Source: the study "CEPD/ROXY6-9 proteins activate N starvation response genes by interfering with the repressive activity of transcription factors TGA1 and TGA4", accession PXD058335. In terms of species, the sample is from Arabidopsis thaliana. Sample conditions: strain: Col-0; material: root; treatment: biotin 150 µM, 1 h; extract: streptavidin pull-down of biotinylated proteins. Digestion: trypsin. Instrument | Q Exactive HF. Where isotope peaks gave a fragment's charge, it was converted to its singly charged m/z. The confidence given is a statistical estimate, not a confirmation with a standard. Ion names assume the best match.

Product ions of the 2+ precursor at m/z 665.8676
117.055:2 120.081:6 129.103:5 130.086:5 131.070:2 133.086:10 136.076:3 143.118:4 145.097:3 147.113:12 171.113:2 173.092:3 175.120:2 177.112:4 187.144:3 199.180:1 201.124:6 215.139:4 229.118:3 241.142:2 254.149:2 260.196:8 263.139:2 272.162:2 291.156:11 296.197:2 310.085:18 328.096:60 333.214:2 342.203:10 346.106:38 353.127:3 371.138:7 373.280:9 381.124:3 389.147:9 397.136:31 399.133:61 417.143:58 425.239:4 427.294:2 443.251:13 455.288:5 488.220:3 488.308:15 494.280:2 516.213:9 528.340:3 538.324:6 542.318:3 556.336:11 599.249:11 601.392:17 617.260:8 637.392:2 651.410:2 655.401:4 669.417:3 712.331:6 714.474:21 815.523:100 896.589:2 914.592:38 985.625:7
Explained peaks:
147.113 → y1 +K
260.196 → y2 +I
373.280 → y3 +L
488.308 → y4 +D
601.392 → y5 +L
714.474 → y6 +L
815.523 → y7 +T
914.592 → y8 +V
985.625 → y9 +A
346.106 → b3 +C[Pyro-carbamidomethyl]TT
417.143 → b4 +A
516.213 → b5 +V
617.260 → b6 +T
129.103 → y1-H2O
130.086 → y1-NH3
896.589 → y8-H2O
328.096 → b3-H2O
399.133 → b4-H2O
599.249 → b6-H2O
712.331 → b7-H2O
389.147 → a4
488.220 → a5
143.118 → int(AV-CO)
145.097 → int(TA-CO)
171.113 → int(AV)
173.092 → int(TA)
187.144 → int(TL-CO)
201.124 → int(VT)
215.139 → int(TL)
229.118 → int(LD)
254.149 → int(TAV-H2O)
272.162 → int(TAV)
342.203 → int(LLD)
427.294 → int(VTLL)
443.251 → int(TLLD)
455.288 → int(LLDL)
Candidate peptides: {"C[Pyro-carbamidomethyl]TTAVTLLDLIK": "fair"}
Observed mass: 1329.721 Da